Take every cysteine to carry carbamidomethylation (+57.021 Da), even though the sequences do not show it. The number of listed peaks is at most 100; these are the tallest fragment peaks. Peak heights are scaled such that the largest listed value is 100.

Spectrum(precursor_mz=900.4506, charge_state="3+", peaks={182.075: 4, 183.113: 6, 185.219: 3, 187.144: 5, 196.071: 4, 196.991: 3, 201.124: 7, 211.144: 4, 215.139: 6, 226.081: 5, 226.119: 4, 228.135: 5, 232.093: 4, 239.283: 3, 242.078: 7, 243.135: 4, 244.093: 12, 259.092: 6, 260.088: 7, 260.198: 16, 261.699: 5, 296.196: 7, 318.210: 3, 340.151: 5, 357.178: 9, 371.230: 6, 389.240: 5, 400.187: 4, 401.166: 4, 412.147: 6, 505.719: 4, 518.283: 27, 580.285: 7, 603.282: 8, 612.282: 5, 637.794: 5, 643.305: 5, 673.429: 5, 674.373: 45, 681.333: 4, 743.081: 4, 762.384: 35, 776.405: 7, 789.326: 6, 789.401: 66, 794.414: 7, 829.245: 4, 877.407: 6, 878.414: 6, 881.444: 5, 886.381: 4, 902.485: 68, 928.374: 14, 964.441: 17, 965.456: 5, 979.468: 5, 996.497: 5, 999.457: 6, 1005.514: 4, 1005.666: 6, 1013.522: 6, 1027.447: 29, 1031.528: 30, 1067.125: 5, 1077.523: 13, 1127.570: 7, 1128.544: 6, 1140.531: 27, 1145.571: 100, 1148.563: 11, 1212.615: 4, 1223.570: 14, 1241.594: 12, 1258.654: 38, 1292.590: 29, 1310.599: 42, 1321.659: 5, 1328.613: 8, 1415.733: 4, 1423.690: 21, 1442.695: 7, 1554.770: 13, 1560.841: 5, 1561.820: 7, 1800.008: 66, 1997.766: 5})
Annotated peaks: 260.198: y2 +LK, 389.240: y3 +E, 518.283: y4 +E, 674.373: y6 +GV, 789.401: y7 +D, 902.485: y8 +I, 1031.528: y9 +E, 1145.571: y10 +N, 1258.654: y11 +L, 260.088: b3 +DGS, 928.374: b10, 1027.447: b11 +V, 1140.531: b12 +L, 1328.613: b14 +TS, 1554.770: b16 +LL, 371.230: y3-H2O, 1013.522: y9-H2O, 1127.570: y10-H2O, 1128.544: y10-NH3, 242.078: b3-H2O, 505.719: b11-NH3^2, 1223.570: b13-H2O, 612.282: b13-H2O^2, 1310.599: b14-H2O, 1423.690: b15-H2O, 232.093: a3, 999.457: a11, 183.113: int(SL-H2O), 187.144: int(LT-CO), 201.124: int(SL), 215.139: int(LT), 226.081: int(NE-H2O), 228.135: int(LN), 243.135: int(EI), 244.093: int(NE), 259.092: int(EE), 357.178: int(LNE), 401.166: int(DGVE)
Proposed peptide: DGSSTSAANHVLTSLLNEIDGVEELK [secure]
Modifications: none; Molecular formula: C113H187N31O45; Calculated mass: 2698.3297 Da; Neutral mass: 2698.330 Da; Stretches of unproven order: D1-S3, S4-H10, T13-S14, G21-V22, L25-K26

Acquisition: Sample source (organism): Saccharomyces cerevisiae. For digestion, trypsin was used. MS/MS acquired on Orbitrap Fusion Lumos. Charge deconvolution was applied to those fragments whose charge was readable.